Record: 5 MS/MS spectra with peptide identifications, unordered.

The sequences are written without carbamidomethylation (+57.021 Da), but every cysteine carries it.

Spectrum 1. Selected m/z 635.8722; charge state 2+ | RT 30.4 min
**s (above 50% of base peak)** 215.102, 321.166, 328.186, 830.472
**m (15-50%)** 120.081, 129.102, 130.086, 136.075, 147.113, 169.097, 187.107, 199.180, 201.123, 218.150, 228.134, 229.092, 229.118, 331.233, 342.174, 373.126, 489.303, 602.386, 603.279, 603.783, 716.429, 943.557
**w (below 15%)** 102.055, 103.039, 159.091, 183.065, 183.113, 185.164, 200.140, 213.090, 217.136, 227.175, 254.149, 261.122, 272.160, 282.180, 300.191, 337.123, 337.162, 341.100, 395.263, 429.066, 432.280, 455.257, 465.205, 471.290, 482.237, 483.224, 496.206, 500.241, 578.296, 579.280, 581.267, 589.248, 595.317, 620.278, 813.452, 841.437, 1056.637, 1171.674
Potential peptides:
  VDLINNLGTIAK, 99%
Modifications: none
Calculated monoisotopic mass: 1269.7293 Da
Mass error: +0.5 ppm
Assignments:
y1-H2O: 129.102
y1-NH3: 130.086
y1: 147.113
a2: 187.107
internal LI-CO: 199.180
y2-H2O: 200.140
y2-NH3: 201.123
b2: 215.102
y2: 218.150
internal LI: 227.175
internal IN: 228.134
internal NN: 229.092
internal DL: 229.118
internal LGT-H2O: 254.149
internal LGT: 272.160
a3: 300.191
b3: 328.186
y3: 331.233
internal INN: 342.174
y4: 432.280
internal LINN: 455.257
y5-H2O: 471.290
y5: 489.303
y6: 602.386
y7: 716.429
y8-NH3: 813.452
y8: 830.472
y9: 943.557
y10: 1056.637
y11: 1171.674

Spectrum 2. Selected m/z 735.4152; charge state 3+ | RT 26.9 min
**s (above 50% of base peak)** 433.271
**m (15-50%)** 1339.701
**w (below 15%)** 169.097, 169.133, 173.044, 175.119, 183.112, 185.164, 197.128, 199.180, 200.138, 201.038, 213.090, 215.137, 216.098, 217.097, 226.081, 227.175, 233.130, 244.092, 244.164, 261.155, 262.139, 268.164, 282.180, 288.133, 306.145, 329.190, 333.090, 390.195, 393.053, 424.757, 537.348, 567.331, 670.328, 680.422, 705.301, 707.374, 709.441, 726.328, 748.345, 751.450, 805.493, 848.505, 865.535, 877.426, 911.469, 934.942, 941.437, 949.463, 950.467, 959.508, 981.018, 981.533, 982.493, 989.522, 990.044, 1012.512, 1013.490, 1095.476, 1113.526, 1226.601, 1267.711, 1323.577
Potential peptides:
  IIMATNRPDVLDPALVRPGR, 90%
Modifications: none
Calculated monoisotopic mass: 2203.2259 Da
Mass error: -1.0 ppm
Assignments:
internal PA: 169.097
y1: 175.119
a2: 199.180
internal TN: 216.098
b2: 227.175
internal PAL: 282.180
y3: 329.190
y8-NH3 2+: 424.757
y8 2+: 433.271
internal PALVR: 537.348
y5-NH3: 567.331
y6-NH3: 680.422
y7-NH3: 751.450
y8-NH3: 848.505
y8: 865.535
y18-NH3 2+: 981.018
y18 2+: 989.522
b9: 1012.512
b12: 1339.701

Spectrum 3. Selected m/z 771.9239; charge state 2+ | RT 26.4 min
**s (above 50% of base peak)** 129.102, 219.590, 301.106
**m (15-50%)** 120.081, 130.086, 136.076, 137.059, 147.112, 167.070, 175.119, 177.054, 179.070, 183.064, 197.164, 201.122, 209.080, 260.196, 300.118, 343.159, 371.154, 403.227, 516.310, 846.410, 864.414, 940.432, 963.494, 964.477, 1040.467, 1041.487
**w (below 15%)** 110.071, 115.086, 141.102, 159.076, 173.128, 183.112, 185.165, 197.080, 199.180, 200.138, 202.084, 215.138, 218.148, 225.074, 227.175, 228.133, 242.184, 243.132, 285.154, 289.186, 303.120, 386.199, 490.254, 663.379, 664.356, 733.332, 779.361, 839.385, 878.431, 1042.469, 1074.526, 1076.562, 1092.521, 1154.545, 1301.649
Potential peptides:
  KILNDIINEDDIK, 90%
Modifications: none
Calculated monoisotopic mass: 1541.8301 Da
Mass error: +2.0 ppm
Assignments:
y1-H2O: 129.102
y1-NH3: 130.086
y1: 147.112
b2: 242.184
y2: 260.196
y4: 490.254
y6: 733.332
y7: 846.410
y9: 1074.526
y11: 1301.649

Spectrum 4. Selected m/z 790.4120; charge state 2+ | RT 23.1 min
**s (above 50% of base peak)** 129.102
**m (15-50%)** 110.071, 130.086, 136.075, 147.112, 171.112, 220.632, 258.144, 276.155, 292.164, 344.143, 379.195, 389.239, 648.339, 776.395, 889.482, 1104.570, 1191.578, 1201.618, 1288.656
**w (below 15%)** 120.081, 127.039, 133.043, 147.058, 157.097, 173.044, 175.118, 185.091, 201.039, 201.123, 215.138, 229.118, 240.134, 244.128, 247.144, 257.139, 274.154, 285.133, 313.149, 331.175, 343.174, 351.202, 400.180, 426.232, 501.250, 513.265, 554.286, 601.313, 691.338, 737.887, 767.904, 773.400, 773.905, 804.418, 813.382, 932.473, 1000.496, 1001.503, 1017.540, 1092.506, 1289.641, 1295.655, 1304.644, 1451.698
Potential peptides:
  KYSPSQIGACVLEK, 99%
Modifications: only the fixed ones
Calculated monoisotopic mass: 1578.8076 Da
Mass error: +1.2 ppm
Assignments:
y1-H2O: 129.102
y1-NH3: 130.086
Imm-C(cam): 133.043
Imm-Y: 136.075
y1: 147.112
internal SP-CO: 157.097
internal IG: 171.112
internal SP: 185.091
y2-H2O: 258.144
b2-H2O: 274.154
y2: 276.155
b2: 292.164
internal PSQ: 313.149
a3: 351.202
b3: 379.195
y3: 389.239
internal SPSQ: 400.180
internal PSQI: 426.232
y11 2+: 601.313
y5: 648.339
b6: 691.338
y7: 776.395
b7: 804.418
y8: 889.482
b9: 932.473
y9-NH3: 1000.496
y9-NH3 isotope: 1001.503
y9: 1017.540
b10: 1092.506
y10: 1104.570
b11: 1191.578
y11: 1201.618
y12: 1288.656
b12: 1304.644
y13: 1451.698

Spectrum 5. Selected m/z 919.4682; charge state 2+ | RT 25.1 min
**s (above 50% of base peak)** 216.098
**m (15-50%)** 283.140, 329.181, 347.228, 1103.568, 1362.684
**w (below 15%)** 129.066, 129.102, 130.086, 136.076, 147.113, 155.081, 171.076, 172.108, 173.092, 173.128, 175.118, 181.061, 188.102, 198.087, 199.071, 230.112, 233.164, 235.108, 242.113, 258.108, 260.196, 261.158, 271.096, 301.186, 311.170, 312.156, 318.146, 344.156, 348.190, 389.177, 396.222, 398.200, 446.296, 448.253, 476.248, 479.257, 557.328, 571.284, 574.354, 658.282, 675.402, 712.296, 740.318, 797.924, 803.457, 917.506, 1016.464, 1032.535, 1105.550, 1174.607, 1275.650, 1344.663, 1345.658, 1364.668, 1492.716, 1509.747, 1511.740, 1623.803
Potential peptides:
  SQIFSTAADNQTQVSIK, 99%
Modifications: none
Calculated monoisotopic mass: 1836.9218 Da
Mass error: +0.0 ppm
Assignments:
y1-H2O: 129.102
y1-NH3: 130.086
y1: 147.113
internal TA-H2O: 155.081
internal TA: 173.092
a2: 188.102
b2-H2O: 198.087
b2-NH3: 199.071
b2: 216.098
internal QT: 230.112
internal IF-CO: 233.164
internal FS: 235.108
internal AAD: 258.108
y2: 260.196
internal IF: 261.158
a3: 301.186
b3-H2O: 311.170
b3-NH3: 312.156
b3: 329.181
internal NQT: 344.156
y3: 347.228
internal IFS: 348.190
y4: 446.296
a4: 448.253
b4: 476.248
y5-NH3: 557.328
y5: 574.354
y6: 675.402
y7: 803.457
y8: 917.506
y9: 1032.535
y10: 1103.568
y11: 1174.607
y12: 1275.650
y13-H2O: 1344.663
y13-NH3: 1345.658
y13: 1362.684
y14-NH3: 1492.716
y14: 1509.747

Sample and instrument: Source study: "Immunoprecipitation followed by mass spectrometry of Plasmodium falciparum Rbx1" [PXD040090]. The sample is from Plasmodium falciparum 3D7. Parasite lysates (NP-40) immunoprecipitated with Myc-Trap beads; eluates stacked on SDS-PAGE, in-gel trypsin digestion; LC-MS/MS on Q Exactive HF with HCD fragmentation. Protease: trypsin. The instrument was Q Exactive HF, and the fragmentation method was HCD.